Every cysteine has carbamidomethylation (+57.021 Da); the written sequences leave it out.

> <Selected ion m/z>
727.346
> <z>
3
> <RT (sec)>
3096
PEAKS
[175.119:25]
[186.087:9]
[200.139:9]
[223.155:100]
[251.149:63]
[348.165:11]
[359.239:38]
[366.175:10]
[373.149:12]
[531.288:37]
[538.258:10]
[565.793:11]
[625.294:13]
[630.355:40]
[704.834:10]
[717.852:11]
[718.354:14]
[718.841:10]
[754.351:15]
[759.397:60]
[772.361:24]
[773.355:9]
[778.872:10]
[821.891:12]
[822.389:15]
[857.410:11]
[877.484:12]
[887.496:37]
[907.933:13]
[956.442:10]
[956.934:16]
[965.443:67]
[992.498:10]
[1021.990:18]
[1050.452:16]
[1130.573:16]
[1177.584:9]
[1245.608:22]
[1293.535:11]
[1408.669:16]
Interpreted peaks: 175.119 -> y1, 223.155 -> a2, 251.149 -> b2, 348.165 -> b3-H2O, 359.239 -> y3, 366.175 -> b3, 531.288 -> y5, 538.258 -> b5, 565.793 -> y10²⁺, 625.294 -> b6, 630.355 -> y6, 704.834 -> y12²⁺, 754.351 -> b7-H2O, 759.397 -> y7, 772.361 -> b7, 821.891 -> y14²⁺, 822.389 -> y14²⁺ isotope, 857.410 -> y15²⁺, 887.496 -> y8, 907.933 -> y16²⁺, 956.442 -> y17-H2O²⁺, 956.934 -> y17-NH3²⁺, 965.443 -> y17²⁺, 1021.990 -> y18²⁺, 1050.452 -> b9, 1130.573 -> y10, 1245.608 -> y11, 1293.535 -> b11, 1408.669 -> y12
Candidates:
* HIDTASFYDNEKEVGDAIR, probability 99%
Modified residues: none | Backbone bonds with an ion: 15 of 18 | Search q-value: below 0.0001 | Measured neutral mass: 2179.016 Da

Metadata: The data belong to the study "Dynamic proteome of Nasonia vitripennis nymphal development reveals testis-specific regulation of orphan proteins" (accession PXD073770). Organism of origin: Nasonia vitripennis. The protease here was trypsin. Instrument = Q Exactive HF.